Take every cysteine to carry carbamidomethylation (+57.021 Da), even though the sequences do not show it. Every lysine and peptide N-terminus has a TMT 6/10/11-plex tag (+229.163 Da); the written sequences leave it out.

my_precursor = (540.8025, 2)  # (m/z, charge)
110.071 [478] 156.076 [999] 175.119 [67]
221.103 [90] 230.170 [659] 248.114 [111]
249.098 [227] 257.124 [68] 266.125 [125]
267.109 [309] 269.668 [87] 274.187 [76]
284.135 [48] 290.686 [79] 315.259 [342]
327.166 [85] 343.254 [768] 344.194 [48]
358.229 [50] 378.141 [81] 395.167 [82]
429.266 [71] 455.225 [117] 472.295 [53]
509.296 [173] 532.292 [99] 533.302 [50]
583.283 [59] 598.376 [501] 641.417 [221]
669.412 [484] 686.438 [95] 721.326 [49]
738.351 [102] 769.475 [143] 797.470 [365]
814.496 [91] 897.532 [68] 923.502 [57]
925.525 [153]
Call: LPTGAQQH, secure
Modified residues: only the fixed ones
Formula: C44[13C]4H78N13[15N]O14
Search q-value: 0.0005
Peptide ends: one end was not made by the enzyme
Order not fixed by the main ion series: P2-G4
Marked peaks:
110.071 [478] [imm H] 156.076 [999] [y(1)] 175.119 [67] [unassigned]
221.103 [90] [unassigned] 230.170 [659] [cleaved tag] 248.114 [111] [unassigned]
249.098 [227] [unassigned] 257.124 [68] [internal QQ] 266.125 [125] [y(2)-H2O]
267.109 [309] [y(2)-NH3] 269.668 [87] [unassigned] 274.187 [76] [unassigned]
284.135 [48] [y(2)] 290.686 [79] [unassigned] 315.259 [342] [a(1)]
327.166 [85] [internal PTGA] 343.254 [768] [b(1)] 344.194 [48] [unassigned]
358.229 [50] [unassigned] 378.141 [81] [unassigned] 395.167 [82] [y(3)-NH3]
429.266 [71] [unassigned] 455.225 [117] [internal PTGAQ] 472.295 [53] [unassigned]
509.296 [173] [unassigned] 532.292 [99] [precursor-NH3(2+)] 533.302 [50] [unassigned]
583.283 [59] [internal PTGAQQ] 598.376 [501] [b(4)] 641.417 [221] [a(5)]
669.412 [484] [b(5)] 686.438 [95] [unassigned] 721.326 [49] [y(7)-NH3]
738.351 [102] [y(7)] 769.475 [143] [a(6)] 797.470 [365] [b(6)]
814.496 [91] [unassigned] 897.532 [68] [a(7)] 923.502 [57] [unassigned]
925.525 [153] [b(7)]

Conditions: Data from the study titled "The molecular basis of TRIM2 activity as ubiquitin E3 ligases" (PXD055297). Organisms in this study: Homo sapiens and Mus musculus. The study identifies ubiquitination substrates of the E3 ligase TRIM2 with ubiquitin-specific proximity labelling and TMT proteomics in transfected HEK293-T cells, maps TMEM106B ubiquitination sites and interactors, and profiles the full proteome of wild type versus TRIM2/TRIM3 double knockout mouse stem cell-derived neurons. Proteins were digested with trypsin. The technique used to fragment the peptides was HCD.